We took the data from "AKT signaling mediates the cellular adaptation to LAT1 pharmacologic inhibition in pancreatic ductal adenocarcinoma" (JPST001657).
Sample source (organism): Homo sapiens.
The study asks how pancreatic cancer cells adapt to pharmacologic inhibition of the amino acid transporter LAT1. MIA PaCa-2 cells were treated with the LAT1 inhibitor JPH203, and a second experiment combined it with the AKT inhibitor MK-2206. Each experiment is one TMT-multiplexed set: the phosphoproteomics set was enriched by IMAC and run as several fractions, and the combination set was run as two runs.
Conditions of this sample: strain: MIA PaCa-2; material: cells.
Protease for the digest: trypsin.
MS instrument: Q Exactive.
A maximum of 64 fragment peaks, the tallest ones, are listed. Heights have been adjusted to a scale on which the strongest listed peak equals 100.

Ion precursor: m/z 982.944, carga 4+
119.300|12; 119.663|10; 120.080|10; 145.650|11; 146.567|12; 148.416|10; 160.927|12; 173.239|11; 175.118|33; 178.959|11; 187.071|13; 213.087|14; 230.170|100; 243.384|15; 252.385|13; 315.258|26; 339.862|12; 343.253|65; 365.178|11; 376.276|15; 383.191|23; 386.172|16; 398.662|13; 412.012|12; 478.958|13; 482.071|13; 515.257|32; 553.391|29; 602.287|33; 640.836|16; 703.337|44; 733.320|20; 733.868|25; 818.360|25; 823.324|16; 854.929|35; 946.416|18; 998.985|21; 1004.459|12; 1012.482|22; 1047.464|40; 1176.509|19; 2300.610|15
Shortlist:
#1 [TMT6plex]-LPLPDDREDGELEEGELEDDGAEETQDTSGGPER (fairly high, 90%)
PTMs: a TMT 6/10/11-plex tag on the N-terminus
Molecular formula: C157[13C]4H251N42[15N]O71
Monoisotopic mass: 3927.7457 Da
Matched intensity: 65%
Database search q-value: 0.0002
Organism: Homo sapiens
Measured neutral mass: 3927.747 Da
Fragment assignments:
119.300|12 [unknown]; 119.663|10 [unknown]; 120.080|10 [unknown]; 145.650|11 [unknown]; 146.567|12 [unknown]; 148.416|10 [unknown]; 160.927|12 [unknown]; 173.239|11 [unknown]; 175.118|33 [y_1]; 178.959|11 [unknown]; 187.071|13 [int GE]; 213.087|14 [int PD]; 230.170|100 [whole tag]; 243.384|15 [unknown]; 252.385|13 [unknown]; 315.258|26 [a_1]; 339.862|12 [unknown]; 343.253|65 [b_1]; 365.178|11 [unknown]; 376.276|15 [unknown]; 383.191|23 [unknown]; 386.172|16 [unknown]; 398.662|13 [unknown]; 412.012|12 [unknown]; 478.958|13 [unknown]; 482.071|13 [unknown]; 515.257|32 [y_5]; 553.391|29 [b_3]; 602.287|33 [y_6]; 640.836|16 [b_9++]; 703.337|44 [y_7]; 733.320|20 [unknown]; 733.868|25 [b_11++]; 818.360|25 [y_8]; 823.324|16 [y_16-H2O++]; 854.929|35 [b_13++]; 946.416|18 [y_9]; 998.985|21 [unknown]; 1004.459|12 [unknown]; 1012.482|22 [b_16++]; 1047.464|40 [y_10]; 1176.509|19 [y_11]; 2300.610|15 [unknown]